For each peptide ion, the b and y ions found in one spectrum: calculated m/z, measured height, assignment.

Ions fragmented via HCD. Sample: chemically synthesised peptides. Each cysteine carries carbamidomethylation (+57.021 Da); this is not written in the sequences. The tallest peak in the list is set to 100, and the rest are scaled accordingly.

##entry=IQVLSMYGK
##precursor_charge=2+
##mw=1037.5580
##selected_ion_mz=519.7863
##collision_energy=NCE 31
peak	mass	height	Ion
1	797.423	100	y7
2	242.150	79	b2
3	698.354	47	y6
4	585.270	36	y5
5	367.198	29	y3
6	204.134	14	y2
7	341.218	14	b3
8	925.481	14	y8
9	498.238	12	y4
10	147.113	4	y1
11	349.681	2	y6++
12	463.244	1	y8++
13	892.460	1	b8

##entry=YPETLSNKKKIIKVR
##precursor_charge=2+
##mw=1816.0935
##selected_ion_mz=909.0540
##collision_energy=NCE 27
peak	mass	height	Ion
1	827.522	100	y14++
2	714.475	59	y12++
3	1213.810	45	y10
4	778.996	35	y13++
5	756.545	31	y6
6	884.640	23	y7
7	175.119	22	y1
8	1126.778	20	y9
9	933.468	19	b8
10	628.450	18	y5
11	1012.735	14	y8
12	604.298	14	b5
13	1326.894	14	y11
14	1061.563	14	b9
15	515.366	12	y4
16	402.282	12	y3
17	1302.742	12	b11
18	491.214	11	b4
19	1427.942	10	y12
20	663.951	10	y11++
21	1189.658	9	b10
22	1556.985	9	y13
23	274.187	8	y2
24	261.123	8	b2

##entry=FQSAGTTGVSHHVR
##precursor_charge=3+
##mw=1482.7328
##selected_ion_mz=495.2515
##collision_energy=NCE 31
peak	mass	height	Ion
1	604.810	100	y12++
2	525.776	33	y10++
3	276.134	29	b2
4	635.337	26	y5
5	561.294	22	y11++
6	791.427	21	y7
7	892.475	19	y8
8	175.119	16	y1
9	446.741	16	y8++
10	592.273	12	b6
11	497.265	10	y9++
12	411.246	8	y3
13	396.217	8	y7++
14	274.187	7	y2
15	548.305	6	y4
16	363.166	5	b3

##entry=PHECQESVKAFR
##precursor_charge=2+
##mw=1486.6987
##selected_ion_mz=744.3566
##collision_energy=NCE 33
peak	mass	height	Ion
1	235.119	100	b2
2	695.830	94	y11++
3	1253.594	79	y10
4	1124.552	56	y9
5	175.119	28	y1
6	707.420	14	y6
7	521.319	13	y4
8	364.162	13	b3

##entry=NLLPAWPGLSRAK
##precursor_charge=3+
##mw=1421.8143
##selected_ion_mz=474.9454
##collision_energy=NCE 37
peak	mass	height	Ion
1	728.441	100	y7
2	631.389	20	y6
3	228.134	17	b2
4	364.724	16	y7++
5	341.218	12	b3
6	914.521	12	y8
7	985.558	9	y9
8	461.283	6	y4
9	457.764	5	y8++
10	574.367	5	y5
11	541.809	4	y10++
12	1082.611	2	y10
13	147.113	2	y1
14	374.251	1	y3
15	493.283	1	y9++
16	1205.679	1	b11

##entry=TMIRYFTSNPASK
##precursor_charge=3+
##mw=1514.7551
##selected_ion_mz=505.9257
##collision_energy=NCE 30
peak	mass	height	Ion
1	642.341	100	y11++
2	707.861	29	y12++
3	402.235	24	y4
4	603.310	15	y6
5	704.357	14	y7
6	234.145	11	y2
7	233.095	10	b2
8	585.799	9	y10++
9	812.412	7	b6
10	665.344	6	b5
11	147.113	6	y1
12	516.278	6	y5
13	201.621	3	y4++
14	502.281	3	b4
15	1014.489	3	y9
16	913.460	2	b7
17	1114.535	2	b9
18	1000.492	2	b8
19	305.182	1	y3
20	851.426	1	y8
21	457.234	1	b7++
22	406.710	1	b6++

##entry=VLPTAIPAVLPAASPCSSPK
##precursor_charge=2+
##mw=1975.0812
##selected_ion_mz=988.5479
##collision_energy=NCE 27
peak	mass	height	Ion
1	1381.714	100	y14
2	595.381	42	b6
3	482.297	42	b5
4	1001.472	37	y10
5	1114.556	12	y11
6	882.472	10	y18++
7	691.361	7	y14++
8	675.313	7	y6
9	1494.798	5	y15
10	862.540	4	b9
11	1213.625	4	y12
12	763.471	4	b8
13	975.624	4	b10
14	762.345	3	y7
15	213.160	2	b2
16	1284.662	2	y13
17	747.903	2	y15++
18	833.382	2	y8
19	147.113	1	y1